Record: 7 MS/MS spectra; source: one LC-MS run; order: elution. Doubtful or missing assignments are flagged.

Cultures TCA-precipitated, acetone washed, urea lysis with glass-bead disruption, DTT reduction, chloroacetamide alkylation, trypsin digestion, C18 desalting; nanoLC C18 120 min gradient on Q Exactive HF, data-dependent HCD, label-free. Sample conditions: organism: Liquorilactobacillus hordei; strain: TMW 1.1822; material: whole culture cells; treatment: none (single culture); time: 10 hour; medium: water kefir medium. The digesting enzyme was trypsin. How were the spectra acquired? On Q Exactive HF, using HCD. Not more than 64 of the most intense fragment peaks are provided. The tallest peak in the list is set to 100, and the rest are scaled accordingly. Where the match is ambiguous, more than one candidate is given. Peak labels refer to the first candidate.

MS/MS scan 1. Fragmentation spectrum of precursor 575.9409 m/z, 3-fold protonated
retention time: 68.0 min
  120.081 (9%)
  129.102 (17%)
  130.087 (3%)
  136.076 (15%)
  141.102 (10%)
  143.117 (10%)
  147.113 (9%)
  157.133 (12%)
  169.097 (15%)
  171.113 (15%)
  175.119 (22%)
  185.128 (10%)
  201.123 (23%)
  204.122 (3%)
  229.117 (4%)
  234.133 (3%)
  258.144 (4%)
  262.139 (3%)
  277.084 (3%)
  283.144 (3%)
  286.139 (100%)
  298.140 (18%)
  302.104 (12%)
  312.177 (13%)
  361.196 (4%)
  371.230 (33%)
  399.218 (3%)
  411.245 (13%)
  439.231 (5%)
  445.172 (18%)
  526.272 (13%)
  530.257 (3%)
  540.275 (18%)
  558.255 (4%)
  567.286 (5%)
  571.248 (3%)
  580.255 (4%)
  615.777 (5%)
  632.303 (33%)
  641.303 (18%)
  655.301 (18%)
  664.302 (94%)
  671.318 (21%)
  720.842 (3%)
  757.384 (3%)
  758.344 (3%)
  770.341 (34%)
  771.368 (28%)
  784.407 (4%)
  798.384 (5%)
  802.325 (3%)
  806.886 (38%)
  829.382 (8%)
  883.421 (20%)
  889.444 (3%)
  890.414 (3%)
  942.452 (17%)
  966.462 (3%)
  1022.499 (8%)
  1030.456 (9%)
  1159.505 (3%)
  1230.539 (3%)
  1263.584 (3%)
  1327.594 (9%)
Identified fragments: [(141.10, "int PA-CO"), (143.12, "a2"), (169.10, "int PA"), (171.11, "b2"), (175.12, "y1"), (201.12, "int DI-CO"), (229.12, "int DI"), (258.14, "a3"), (277.08, "int EM(ox)"), (286.14, "b3"), (298.14, "int PAE"), (312.18, "y2"), (411.25, "y3"), (445.17, "int PAEM(ox)"), (526.27, "y4"), (558.26, "int PAEM(ox)I"), (571.25, "y9-H2O++"), (580.26, "y9++"), (615.78, "y10++"), (632.30, "y11-CH4SO++"), (641.30, "y5"), (655.30, "y11-H2O++"), (664.30, "y11++"), (720.84, "y12++"), (770.34, "y6"), (883.42, "y7"), (966.46, "y8-CH4SO"), (1030.46, "y8"), (1159.51, "y9"), (1230.54, "y10"), (1327.59, "y11")]
Sequences that fit:
#1 IGDIPAEM(ox)IEDDVHR - 99%
PTMs: oxidation on M8; Bonds covered: 13 of 14; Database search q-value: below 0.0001

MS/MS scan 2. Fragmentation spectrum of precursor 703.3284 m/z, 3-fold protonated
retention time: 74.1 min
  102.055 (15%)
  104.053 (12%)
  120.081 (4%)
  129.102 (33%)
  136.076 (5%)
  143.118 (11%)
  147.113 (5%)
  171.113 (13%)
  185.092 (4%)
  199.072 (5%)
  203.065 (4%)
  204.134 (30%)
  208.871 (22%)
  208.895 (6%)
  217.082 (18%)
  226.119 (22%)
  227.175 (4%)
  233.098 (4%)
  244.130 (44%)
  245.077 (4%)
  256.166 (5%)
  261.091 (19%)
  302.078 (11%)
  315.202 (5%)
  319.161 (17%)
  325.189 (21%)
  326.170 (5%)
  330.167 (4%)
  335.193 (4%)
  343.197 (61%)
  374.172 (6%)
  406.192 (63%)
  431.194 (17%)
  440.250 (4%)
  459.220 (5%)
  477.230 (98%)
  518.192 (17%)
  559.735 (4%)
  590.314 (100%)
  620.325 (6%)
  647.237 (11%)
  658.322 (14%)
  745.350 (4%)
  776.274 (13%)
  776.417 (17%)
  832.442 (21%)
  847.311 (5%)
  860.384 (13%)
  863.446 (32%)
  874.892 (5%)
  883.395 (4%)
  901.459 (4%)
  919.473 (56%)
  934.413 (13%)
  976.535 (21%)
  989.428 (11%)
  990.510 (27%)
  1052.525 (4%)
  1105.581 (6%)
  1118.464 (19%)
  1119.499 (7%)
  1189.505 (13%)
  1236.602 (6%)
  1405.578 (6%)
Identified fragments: [(102.06, "Imm-E"), (104.05, "Imm-M"), (129.10, "y1-H2O"), (147.11, "y1"), (185.09, "int PS"), (199.07, "int SE-H2O"), (203.07, "int SD"), (204.13, "y2"), (217.08, "int SE"), (226.12, "b2-H2O"), (227.18, "int LL"), (244.13, "b2"), (245.08, "int DE"), (315.20, "a3"), (319.16, "y3"), (325.19, "b3-H2O"), (326.17, "b3-NH3"), (330.17, "int SEL"), (343.20, "b3"), (406.19, "y4"), (440.25, "b4"), (459.22, "y5-H2O"), (477.23, "y5"), (518.19, "int PSMSD"), (559.74, "b10++"), (590.31, "y6"), (647.24, "int PSMSDE"), (658.32, "b6"), (745.35, "b7"), (832.44, "y8"), (860.38, "b8"), (883.40, "y17++"), (901.46, "y9-H2O"), (919.47, "y9"), (989.43, "b9"), (990.51, "y10"), (1118.46, "b10"), (1189.51, "b11"), (1405.58, "b13")]
Sequences that fit:
#1 DKVPSMSDEEASELLASDGK - 99%
PTMs: none; Bonds covered: 17 of 19; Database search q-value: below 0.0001
Likely interfering peptide: AVMELSGVADVTSK, 2+, precursor 703.86. Ions: b2 171.11, y3 335.19, b4 431.19, y6 620.33, y8 776.42, y9 863.45, y10 976.54

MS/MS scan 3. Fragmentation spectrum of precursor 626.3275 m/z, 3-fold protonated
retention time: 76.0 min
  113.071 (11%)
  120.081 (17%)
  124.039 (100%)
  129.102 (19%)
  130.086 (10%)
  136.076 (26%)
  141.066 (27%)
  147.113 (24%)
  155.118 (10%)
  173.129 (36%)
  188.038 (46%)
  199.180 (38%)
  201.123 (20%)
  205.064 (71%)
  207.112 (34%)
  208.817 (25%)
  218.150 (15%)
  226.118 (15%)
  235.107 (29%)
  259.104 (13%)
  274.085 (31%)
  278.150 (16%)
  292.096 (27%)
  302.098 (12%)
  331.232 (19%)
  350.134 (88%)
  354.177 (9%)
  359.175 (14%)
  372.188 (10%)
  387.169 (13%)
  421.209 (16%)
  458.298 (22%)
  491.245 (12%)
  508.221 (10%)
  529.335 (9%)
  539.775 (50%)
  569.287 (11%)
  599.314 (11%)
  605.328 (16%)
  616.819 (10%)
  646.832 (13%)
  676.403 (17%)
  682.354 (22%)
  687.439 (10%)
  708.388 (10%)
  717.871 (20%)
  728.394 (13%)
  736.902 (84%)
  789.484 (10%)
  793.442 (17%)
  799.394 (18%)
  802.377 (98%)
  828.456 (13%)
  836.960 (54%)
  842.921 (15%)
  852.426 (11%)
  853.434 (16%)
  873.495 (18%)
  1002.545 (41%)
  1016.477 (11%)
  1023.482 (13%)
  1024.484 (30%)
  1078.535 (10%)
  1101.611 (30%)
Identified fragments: [(129.10, "y1-H2O"), (130.09, "y1-NH3"), (141.07, "b2-CH4SO"), (147.11, "y1"), (201.12, "y2-NH3"), (205.06, "b2"), (218.15, "y2"), (259.10, "int GNS"), (274.09, "b3-H2O"), (292.10, "b3"), (331.23, "y3"), (372.19, "int SIGN"), (387.17, "b4-H2O"), (687.44, "y6"), (708.39, "y13++"), (728.39, "y14-NH3++"), (736.90, "y14++"), (793.44, "y15++"), (836.96, "y16++"), (873.50, "y8"), (1002.55, "y9"), (1101.61, "y10")]
Sequences that fit:
#1 GM(ox)SIGNSLVEADKIDLAK - 99%
PTMs: oxidation on M2; Bonds covered: 11 of 17; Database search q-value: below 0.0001

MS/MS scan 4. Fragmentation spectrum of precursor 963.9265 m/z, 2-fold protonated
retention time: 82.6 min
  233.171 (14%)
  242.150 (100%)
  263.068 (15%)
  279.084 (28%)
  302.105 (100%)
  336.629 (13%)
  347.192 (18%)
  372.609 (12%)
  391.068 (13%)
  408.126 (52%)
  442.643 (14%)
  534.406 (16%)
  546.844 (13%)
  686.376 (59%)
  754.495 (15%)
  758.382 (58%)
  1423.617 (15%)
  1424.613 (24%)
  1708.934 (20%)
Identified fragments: [(279.08, "b2"), (347.19, "y3"), (408.13, "b3"), (686.38, "y6")]
Sequences that fit:
#1 M(ox)MEFLENSQDPEIAEK - 50%
#2 MM(ox)EFLENSQDPEIAEK - 40%
The site of the modification is ambiguous.

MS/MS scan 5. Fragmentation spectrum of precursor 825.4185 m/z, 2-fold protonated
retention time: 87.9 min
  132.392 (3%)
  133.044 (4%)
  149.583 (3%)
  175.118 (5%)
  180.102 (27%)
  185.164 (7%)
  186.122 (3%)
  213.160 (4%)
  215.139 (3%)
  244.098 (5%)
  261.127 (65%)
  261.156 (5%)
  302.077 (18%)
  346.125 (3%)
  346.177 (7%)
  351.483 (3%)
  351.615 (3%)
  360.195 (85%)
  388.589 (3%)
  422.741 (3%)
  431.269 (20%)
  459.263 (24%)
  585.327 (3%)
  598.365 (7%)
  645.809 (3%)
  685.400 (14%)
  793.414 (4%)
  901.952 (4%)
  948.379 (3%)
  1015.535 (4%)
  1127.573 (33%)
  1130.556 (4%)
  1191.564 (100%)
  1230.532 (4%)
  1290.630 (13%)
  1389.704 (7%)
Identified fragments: [(175.12, "y1"), (261.13, "b2"), (346.18, "int M(ox)VV"), (360.20, "b3"), (431.27, "a4"), (459.26, "b4"), (793.41, "parent-CH4SO++"), (1127.57, "y10-CH4SO"), (1191.56, "y10"), (1290.63, "y11"), (1389.70, "y12")]
Sequences that fit:
#1 IM(ox)VVPTNEELSM(ox)VR - 90%
PTMs: oxidation on M2 and oxidation on M12; Bonds covered: 4 of 13; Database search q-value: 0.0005

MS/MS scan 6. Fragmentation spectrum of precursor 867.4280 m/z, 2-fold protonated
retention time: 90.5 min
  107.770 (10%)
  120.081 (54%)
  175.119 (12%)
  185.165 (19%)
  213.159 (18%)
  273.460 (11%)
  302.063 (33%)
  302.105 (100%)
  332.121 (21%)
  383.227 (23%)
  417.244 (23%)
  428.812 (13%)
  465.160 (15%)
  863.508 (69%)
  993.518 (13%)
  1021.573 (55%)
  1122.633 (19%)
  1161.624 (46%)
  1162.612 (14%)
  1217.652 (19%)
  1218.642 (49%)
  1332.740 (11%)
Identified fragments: [(120.08, "Imm-F"), (175.12, "y1"), (332.12, "b3-H2O"), (417.24, "y3"), (465.16, "b4"), (863.51, "y7"), (1021.57, "y9"), (1122.63, "y10")]
Sequences that fit:
#1 DSFDFTGTPVHLIER - 90%
PTMs: none; Bonds covered: 6 of 14; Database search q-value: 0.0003

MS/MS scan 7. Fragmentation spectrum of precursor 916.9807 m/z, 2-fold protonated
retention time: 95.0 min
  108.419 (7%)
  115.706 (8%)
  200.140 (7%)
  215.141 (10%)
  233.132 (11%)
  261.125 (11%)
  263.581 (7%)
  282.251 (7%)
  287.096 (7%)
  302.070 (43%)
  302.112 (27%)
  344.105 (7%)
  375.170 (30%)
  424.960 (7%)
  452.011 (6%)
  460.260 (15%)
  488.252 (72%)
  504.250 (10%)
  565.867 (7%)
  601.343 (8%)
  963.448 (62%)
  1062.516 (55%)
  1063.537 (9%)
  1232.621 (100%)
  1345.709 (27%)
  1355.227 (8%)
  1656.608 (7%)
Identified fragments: [(233.13, "a2"), (261.13, "b2"), (375.17, "b3"), (460.26, "a4"), (488.25, "b4"), (601.34, "b5"), (963.45, "y10"), (1062.52, "y11"), (1232.62, "y13"), (1345.71, "y14")]
Sequences that fit:
#1 M(ox)INLIGIVGTGAAESTNR - 90%
PTMs: oxidation on M1; Bonds covered: 6 of 17; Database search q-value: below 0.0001